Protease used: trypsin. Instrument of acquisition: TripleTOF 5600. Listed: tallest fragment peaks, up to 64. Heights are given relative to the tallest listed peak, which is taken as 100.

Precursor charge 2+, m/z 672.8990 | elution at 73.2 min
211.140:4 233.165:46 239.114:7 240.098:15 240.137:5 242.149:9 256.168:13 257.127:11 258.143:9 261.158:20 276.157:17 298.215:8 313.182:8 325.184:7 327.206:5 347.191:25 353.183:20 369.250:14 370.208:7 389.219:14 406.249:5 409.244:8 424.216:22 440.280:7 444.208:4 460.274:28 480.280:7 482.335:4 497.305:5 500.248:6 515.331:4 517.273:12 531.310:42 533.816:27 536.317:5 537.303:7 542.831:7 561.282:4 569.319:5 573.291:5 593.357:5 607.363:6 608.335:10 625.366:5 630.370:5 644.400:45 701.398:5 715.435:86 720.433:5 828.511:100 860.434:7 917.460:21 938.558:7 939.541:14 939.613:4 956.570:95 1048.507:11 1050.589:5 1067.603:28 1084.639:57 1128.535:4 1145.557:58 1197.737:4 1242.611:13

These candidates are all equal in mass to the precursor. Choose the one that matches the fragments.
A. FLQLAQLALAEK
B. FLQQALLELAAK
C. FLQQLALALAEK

Select C (FLQQLALALAEK). Matches (b and y ions) = 12 for A, 11 for B and 16 for C.

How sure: 99%
Interpreted peaks: a2+ 233.165, int. LQ 242.149, int. ALA 256.168, y2-H2O+ 258.143, b2+ 261.158, y2+ 276.157, int. LAL 298.215, y3+ 347.191, int. LALA 369.250, int. LQQ 370.208, b3+ 389.219, y8-NH3++ 406.249, y4+ 460.274, b4-NH3+ 500.248, b4+ 517.273, y5+ 531.310, y10-H2O++ 533.816, y10++ 542.831, b5+ 630.370, y6+ 644.400, b6+ 701.398, y7+ 715.435, y8+ 828.511, y9-H2O+ 938.558, y9-NH3+ 939.541, y9+ 956.570, y10-NH3+ 1067.603, y10+ 1084.639, y11+ 1197.737